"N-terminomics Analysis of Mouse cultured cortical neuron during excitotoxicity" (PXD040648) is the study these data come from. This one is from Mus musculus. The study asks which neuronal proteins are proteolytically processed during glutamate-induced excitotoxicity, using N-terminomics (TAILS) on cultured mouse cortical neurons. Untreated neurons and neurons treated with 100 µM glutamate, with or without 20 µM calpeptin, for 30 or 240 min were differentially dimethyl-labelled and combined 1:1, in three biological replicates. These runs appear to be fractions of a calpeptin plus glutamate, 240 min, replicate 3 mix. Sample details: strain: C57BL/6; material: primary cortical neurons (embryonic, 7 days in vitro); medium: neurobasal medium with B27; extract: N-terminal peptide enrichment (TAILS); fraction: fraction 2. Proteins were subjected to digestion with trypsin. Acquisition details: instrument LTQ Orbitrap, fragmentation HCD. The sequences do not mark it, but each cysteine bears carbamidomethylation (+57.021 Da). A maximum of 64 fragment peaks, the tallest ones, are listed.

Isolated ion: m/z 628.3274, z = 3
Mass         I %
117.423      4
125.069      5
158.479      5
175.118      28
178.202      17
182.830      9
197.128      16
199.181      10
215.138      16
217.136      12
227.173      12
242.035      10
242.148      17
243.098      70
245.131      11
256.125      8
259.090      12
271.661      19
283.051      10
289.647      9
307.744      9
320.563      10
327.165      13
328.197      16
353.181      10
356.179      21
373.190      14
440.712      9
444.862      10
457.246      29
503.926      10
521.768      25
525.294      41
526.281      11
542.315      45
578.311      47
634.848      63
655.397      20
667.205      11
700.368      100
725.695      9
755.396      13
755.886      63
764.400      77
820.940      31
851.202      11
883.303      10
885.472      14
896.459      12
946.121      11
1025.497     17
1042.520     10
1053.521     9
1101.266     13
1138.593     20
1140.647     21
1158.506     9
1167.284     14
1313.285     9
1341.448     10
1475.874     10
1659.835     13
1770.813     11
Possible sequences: {"[Acetyl]-AELQMLLEEEIPGGRR": "almost certain, 99%"}
Intensity explained: 71%
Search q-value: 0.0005
Protein: Abl interactor 2 (Abi2, P62484)
Residues: 2-17
Organism: Mus musculus
Interpreted peaks: y_1 175.118, int(LL-CO) 199.181, int(ML-CO) 217.136, int(LL) 227.173, int(LQ) 242.148, b_2 243.098, int(ML) 245.131, int(EE) 259.090, y_5 2+ 271.661, y_6 2+ 328.197, b_3 356.179, int(LQM) 373.190, y_8 2+ 457.246, y_9 2+ 521.768, y_5-NH3 525.294, y_5 542.315, y_10 2+ 578.311, y_11 2+ 634.848, y_6 655.397, y_12 2+ 700.368, y_13-H2O 2+ 755.396, y_13-NH3 2+ 755.886, y_13 2+ 764.400, y_14 2+ 820.940, y_15 2+ 885.472, y_8-NH3 896.459, y_9-NH3 1025.497, y_9 1042.520, y_10-NH3 1138.593